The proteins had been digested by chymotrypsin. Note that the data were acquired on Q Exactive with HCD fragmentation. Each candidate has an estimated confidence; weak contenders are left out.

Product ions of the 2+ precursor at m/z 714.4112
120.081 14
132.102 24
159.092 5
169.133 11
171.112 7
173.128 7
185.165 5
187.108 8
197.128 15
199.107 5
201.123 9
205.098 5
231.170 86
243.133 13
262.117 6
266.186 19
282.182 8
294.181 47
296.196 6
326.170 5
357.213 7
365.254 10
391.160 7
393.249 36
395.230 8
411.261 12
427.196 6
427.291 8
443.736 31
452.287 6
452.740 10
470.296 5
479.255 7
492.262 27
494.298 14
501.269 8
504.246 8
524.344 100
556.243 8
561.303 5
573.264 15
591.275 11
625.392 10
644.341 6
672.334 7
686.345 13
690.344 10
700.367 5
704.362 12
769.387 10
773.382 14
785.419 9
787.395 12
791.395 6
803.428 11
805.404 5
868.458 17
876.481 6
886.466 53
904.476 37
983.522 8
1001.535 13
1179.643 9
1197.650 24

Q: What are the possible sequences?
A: VSLGGFEITPPVVL - 99%

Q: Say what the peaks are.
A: 120.081 is F immonium | 132.102 is y1+ | 169.133 is PV-CO internal | 171.112 is LG internal | 173.128 is SL-CO internal | 187.108 is b2+ | 197.128 is PV internal | 199.107 is TP internal | 201.123 is SL internal | 205.098 is GF internal | 231.170 is y2+ | 243.133 is EI internal | 262.117 is GGF internal | 282.182 is b3-H2O+ | 294.181 is PPV internal | 296.196 is PVV internal | 357.213 is b4+ | 391.160 is GGFE internal | 393.249 is PPVV internal | 395.230 is TPPV internal | 427.291 is y4+ | 524.344 is y5+ | 561.303 is b6+ | 625.392 is y6+ | 672.334 is b7-H2O+ | 690.344 is b7+ | 785.419 is b8-H2O+ | 803.428 is b8+ | 876.481 is a9+ | 886.466 is b9-H2O+ | 904.476 is b9+ | 983.522 is b10-H2O+ | 1001.535 is b10+ | 1179.643 is b12-H2O+ | 1197.650 is b12+

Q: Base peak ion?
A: The annotation at m/z 524.344 is y5+, which stands for the last 5 residues (PPVVL), charge 1+.

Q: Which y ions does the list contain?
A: y1, y2, y4, y5 and y6.